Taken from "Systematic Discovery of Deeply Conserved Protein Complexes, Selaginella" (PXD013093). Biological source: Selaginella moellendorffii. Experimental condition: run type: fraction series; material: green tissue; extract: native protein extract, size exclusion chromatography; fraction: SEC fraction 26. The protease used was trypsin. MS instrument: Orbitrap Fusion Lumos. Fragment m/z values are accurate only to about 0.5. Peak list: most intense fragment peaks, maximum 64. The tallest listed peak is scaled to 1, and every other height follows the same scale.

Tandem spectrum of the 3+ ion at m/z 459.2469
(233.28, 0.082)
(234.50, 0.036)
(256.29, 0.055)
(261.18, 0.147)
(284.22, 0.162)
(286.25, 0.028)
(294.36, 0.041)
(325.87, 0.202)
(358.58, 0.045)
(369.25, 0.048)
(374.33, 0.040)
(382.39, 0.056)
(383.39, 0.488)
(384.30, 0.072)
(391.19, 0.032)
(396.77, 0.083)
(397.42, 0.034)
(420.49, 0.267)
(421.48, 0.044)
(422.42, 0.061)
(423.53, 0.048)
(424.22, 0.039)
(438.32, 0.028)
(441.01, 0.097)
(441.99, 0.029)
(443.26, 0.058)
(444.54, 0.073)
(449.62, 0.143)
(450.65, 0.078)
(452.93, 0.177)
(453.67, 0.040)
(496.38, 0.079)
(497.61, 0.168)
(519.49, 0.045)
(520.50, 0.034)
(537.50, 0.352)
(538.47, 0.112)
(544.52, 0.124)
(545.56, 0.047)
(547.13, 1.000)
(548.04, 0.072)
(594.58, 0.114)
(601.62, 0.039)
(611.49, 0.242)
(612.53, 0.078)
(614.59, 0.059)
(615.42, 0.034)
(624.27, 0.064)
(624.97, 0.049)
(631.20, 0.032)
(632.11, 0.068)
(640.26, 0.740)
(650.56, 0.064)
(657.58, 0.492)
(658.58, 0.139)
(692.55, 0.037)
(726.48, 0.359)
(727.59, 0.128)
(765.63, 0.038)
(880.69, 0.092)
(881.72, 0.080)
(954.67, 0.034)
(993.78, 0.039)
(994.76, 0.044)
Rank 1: PWVIDDLDKFK
Chance of being right: 99%
Alternative assignments: none in contention
Mods: none | Molecular formula: C66H98N14O18 | Calculated mass: 1374.7184 Da | Precursor error: +0.4 ppm | Bond coverage: 9 of 10 | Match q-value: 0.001 | Residues the ladder does not order: F10-K11
Assignments:
547.13,y9^2+
640.26,y10^2+
383.39,b3 or y6^2+
726.48,b6
537.50,y4
420.49,b7^2+
611.49,b5
325.87,y5^2+
497.61,y8^2+
284.22,b2
727.59,b6 13C
538.47,y4 13C
441.01,y7^2+
880.69,y7
496.38,b4
612.53,b5 13C
650.56,y5
422.42,y3
519.49,y4-18
294.36,y2
993.78,y8
765.63,y6
954.67,b8